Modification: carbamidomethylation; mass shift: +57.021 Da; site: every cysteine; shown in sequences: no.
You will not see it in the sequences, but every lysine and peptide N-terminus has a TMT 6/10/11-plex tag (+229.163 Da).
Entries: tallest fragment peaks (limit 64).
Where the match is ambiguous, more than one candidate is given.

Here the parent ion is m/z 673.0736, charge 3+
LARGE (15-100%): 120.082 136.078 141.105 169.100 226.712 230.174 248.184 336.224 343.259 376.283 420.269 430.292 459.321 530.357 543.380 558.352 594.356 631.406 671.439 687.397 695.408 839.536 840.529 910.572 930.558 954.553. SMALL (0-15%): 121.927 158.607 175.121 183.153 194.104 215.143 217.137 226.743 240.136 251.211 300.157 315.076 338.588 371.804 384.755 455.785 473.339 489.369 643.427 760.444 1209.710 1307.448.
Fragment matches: 376.283 [y1] | 594.356 [y3] | 695.408 [y4] | 343.259 [b1] | 430.292 [b2] | 558.352 [b3] | 671.439 [b4] | 839.536 [b6] | 910.572 [b7] | 1209.710 [b10] | 459.321 [y2-CH4SO] | 631.406 [y4-CH4SO] | 930.558 [y7-CH4SO] | 530.357 [a3] | 240.136 [int. PAA] | 300.157 [int. IGE] | 230.174 [intact tag] | 840.529 [b6 13C]
Candidate sequences:
- LSQLPAAIGELTAM(+15.99)K (confident, 99%)
Mods: oxidation on M14; Monoisotopic mass: 2016.1695 Da; Precursor mass error: +14.6 ppm; Precursor neutral mass: 2016.199 Da; Order not fixed by the main ion series: P5-A6, I8-E10, A13-M14

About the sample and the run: The sample was obtained from Arabidopsis thaliana. Recorded for this sample: material: whole seedlings. Peptides were generated by digestion with trypsin. Which instrument and fragmentation? Q Exactive and HCD.